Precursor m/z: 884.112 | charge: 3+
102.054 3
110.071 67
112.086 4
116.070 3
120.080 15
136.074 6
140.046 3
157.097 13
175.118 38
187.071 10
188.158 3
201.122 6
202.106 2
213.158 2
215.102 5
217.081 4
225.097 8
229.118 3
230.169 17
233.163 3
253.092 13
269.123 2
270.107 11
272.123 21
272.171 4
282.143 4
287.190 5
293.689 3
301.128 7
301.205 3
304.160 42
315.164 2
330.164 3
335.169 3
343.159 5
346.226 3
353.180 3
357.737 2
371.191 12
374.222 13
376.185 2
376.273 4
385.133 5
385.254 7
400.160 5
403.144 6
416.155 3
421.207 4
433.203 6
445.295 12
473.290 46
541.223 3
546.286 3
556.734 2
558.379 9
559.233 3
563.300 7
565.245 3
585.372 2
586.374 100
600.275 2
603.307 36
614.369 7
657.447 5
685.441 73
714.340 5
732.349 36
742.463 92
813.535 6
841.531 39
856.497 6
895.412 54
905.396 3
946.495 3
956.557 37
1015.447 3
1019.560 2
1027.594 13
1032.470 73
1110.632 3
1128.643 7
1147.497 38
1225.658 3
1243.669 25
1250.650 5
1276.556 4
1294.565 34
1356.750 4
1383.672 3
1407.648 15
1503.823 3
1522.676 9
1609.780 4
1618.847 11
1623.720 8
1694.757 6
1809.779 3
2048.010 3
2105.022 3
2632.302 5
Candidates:
1) (tmt)-GSVIVGVDATDLFDHYEGLEER: near certain, 99%
Mods: a TMT 6/10/11-plex tag on the N-terminus
Chemical formula: C114[13C]4H181N28[15N]O40
Monoisotopic mass: 2649.3125 Da
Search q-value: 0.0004
Source protein: DnaJ homolog subfamily C member 11 (NEMVEDRAFT_v1g193264, A7ST81)
Protein positions: 126-147
Neutral mass: 2649.314 Da
Peak annotations:
586.37  b4
742.46  b6
1032.47  y8
685.44  b5
110.07  H immonium
895.41  y7
473.29  b3
304.16  y2
841.53  b7
1147.50  y9
175.12  y1
956.56  b8
732.35  y6
603.31  y5
1294.57  y10
1243.67  b11
272.12  internal GVD
230.17  tag ion
1407.65  y11
120.08  F immonium
157.10  internal VG
253.09  internal DH
374.22  b2
1027.59  b9
445.30  a3
371.19  internal VGVD
1618.85  b14
187.07  internal DA
558.38  a4
1522.68  y12
1623.72  y13
225.10  internal DH-CO
1128.64  b10
301.13  internal HY
1694.76  y14
403.14  internal DATD
201.12  internal DL-CO
433.20  y3
136.07  Y immonium
813.54  a7
287.19  b1
657.45  a5
215.10  internal VD
400.16  internal FDH
714.34  y6-H2O
343.16  internal GVDA
112.09  R-NH3 immonium
217.08  internal TD
1276.56  y10-H2O
1356.75  b12
416.16  internal DHY
229.12  internal DL
2105.02  b18
1225.66  b11-H2O
102.05  E immonium
1110.63  b10-H2O
1809.78  y15
346.23  a2
1015.45  y8-NH3
330.16  internal TDL
546.29  y4
1503.82  b13
565.25  y9-H2O²⁺
2048.01  b17
905.40  y15²⁺
376.19  internal DLF
213.16  internal VI

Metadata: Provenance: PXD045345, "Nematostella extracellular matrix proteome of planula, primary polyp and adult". Organism: Nematostella vectensis. Sample details: material: decellularized mesoglea (extracellular matrix). Digestion was done with trypsin. Recorded on Q Exactive.